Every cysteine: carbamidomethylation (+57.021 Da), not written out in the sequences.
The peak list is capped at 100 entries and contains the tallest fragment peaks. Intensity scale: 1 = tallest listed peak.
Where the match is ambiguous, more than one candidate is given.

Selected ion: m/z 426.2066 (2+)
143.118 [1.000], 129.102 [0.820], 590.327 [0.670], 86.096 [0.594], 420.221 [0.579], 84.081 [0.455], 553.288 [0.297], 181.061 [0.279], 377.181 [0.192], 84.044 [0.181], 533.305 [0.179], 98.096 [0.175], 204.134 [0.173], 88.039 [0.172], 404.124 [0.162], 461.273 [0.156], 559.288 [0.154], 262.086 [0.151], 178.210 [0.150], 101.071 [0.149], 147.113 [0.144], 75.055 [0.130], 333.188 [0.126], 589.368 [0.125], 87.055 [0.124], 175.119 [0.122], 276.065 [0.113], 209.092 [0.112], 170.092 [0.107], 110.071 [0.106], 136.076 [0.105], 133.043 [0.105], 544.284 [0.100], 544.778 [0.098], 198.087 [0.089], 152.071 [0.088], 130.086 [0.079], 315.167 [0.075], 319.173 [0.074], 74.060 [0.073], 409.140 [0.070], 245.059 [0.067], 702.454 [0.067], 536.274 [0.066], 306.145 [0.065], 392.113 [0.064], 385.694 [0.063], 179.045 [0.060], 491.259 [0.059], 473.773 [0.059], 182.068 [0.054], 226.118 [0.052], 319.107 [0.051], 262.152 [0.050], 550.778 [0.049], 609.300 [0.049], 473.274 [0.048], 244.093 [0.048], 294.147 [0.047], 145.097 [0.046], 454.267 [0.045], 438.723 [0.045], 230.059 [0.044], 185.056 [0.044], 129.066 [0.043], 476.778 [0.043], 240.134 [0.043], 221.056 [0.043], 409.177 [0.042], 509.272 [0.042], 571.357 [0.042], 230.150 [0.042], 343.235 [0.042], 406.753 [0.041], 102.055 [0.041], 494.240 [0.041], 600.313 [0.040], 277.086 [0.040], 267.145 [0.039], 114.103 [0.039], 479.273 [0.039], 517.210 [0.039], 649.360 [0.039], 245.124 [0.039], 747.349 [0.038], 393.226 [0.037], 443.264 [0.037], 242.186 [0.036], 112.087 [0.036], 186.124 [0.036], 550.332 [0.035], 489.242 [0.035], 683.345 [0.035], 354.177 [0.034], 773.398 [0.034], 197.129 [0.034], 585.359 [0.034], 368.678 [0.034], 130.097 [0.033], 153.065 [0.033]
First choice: NM(ox)GLSASR (0.99)
Monoisotopic mass: 850.3967 Da | Precursor error: +2.3 ppm | Bond coverage: 6 of 7
Ions assigned:
ion	m/z
Imm-L/I	86.096
a1+	87.055
Imm-R-NH3	112.087
y1+	175.119
b2-CH4SO+	198.087
b2-NH3+	245.059
y2-NH3+	245.124
b2+	262.086
y2+	262.152
b3+	319.107
y3+	333.188
y4+	420.221
y5+	533.305
y6+	590.327

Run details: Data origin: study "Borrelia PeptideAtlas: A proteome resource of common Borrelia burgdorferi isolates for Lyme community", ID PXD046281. This one is from Borreliella burgdorferi. Experimental condition: run type: fraction series; strain: B31-5A4; extract: total proteome, high pH reversed-phase fractionation; fraction: fraction 11.